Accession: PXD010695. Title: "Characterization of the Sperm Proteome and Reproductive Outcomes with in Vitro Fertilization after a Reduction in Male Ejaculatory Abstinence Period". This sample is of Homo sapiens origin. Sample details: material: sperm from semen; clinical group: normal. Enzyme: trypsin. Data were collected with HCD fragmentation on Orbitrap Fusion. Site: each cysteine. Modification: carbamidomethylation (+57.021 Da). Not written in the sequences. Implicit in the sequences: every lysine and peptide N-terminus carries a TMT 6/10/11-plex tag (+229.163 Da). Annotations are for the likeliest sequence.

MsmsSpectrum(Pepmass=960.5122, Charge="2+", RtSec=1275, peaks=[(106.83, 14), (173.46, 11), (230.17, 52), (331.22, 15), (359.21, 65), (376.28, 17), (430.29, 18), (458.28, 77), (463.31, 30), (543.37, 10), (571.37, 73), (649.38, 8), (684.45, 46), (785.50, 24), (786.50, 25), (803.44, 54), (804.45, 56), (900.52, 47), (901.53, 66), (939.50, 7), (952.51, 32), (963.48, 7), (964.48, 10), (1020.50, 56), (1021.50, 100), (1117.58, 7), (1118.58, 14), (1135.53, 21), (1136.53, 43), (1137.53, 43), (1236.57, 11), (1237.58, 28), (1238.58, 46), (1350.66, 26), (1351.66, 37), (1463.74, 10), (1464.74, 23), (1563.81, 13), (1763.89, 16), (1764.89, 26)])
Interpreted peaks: {"376.28": "y1 +K", "463.31": "y2 +S", "649.38": "y4 +GE", "803.44": "y6 +PG", "963.48": "y7 +C", "1020.50": "y8 +G", "1135.53": "y9 +N[+0.9840]", "1236.57": "y10 +T", "359.21": "b1 +E", "458.28": "b2 +V", "571.37": "b3 +I", "684.45": "b4 +L", "785.50": "b5 +T", "900.52": "b6 +N[+0.9840]", "1117.58": "b8 +GC", "331.22": "a1", "430.29": "a2", "543.37": "a3", "230.17": "whole tag"}
Top hit: EVILTN[+0.9840]GCPGGESK (99%)
Explained intensity: 50%
Bond coverage: 11 of 13
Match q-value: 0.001
Precursor neutral mass: 1919.010 Da
Order not shown by the fragments: P9-G10, G11-E12